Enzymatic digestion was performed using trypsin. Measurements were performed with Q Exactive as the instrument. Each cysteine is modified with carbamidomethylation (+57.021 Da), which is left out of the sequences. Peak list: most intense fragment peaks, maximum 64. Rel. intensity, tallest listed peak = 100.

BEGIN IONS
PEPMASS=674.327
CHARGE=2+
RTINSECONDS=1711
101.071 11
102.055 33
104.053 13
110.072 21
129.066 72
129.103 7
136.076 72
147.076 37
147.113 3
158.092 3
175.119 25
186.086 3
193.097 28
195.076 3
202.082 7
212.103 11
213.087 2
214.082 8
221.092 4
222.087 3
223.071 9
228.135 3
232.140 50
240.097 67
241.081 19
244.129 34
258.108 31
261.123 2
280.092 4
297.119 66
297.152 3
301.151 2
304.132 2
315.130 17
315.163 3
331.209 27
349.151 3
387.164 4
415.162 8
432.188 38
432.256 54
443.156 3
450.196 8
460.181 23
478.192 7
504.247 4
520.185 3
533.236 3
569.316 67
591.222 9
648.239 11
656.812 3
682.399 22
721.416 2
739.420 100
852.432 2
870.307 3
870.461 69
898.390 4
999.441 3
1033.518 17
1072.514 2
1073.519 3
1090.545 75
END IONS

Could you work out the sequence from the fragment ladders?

Precursor m/z 674.327 at 2+ works out to 1346.639 Da neutral mass.

Starting from water plus a proton (19.018), the y series reads from the C-terminus:
y1 175.119: +156.101 = R
y2 232.140: +57.021 = G
y3 331.209: +99.069 = V
y4 432.256: +101.047 = T
y5 569.316: +137.060 = H
y6 682.399: +113.083 = L/I
y7 739.420: +57.021 = G
y8 870.461: +131.041 = M
y9 1033.518: +163.057 = Y
y10 1090.545: +57.027 = G
The last y ion falls 257.10 short of MH+, which corresponds to a gap (could be A + W, or C(+57.02) + P, or E + Q, in either order)

The b series is read from the N-terminus and starts from a proton (1.007):
b2 258.108: +257.101 = a gap (could be A + W, or C(+57.02) + P, or E + Q, in either order)
b3 315.130: +57.022 = G
b4 478.192: +163.062 = Y

Partial sequence: [257.101 Da]GYMGLHTVGR. Read L as L or I.

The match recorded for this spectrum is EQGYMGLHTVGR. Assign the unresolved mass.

257.101 = EQ (calculated 257.101)
Peptide mass: 1346.640 Da (calculated).

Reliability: 0.99
Annotated peaks:
175.119	y1
232.140	y2
331.209	y3
432.256	y4
569.316	y5
682.399	y6
739.420	y7
870.461	y8
1033.518	y9
1090.545	y10
258.108	b2
315.130	b3
478.192	b4
158.092	y1-17
721.416	y7-18
1073.519	y10-17
240.097	b2-18
241.081	b2-17
297.119	b3-18
460.181	b4-18
591.222	b5-18
648.239	b6-18
898.390	b8-18
999.441	b9-18
102.055	a1
450.196	a4
186.086	internal-QG
193.097	internal-GY-28
221.092	internal-GY
349.151	internal-QGY
101.071	immonium Q
104.053	immonium M
110.072	immonium H
136.076	immonium Y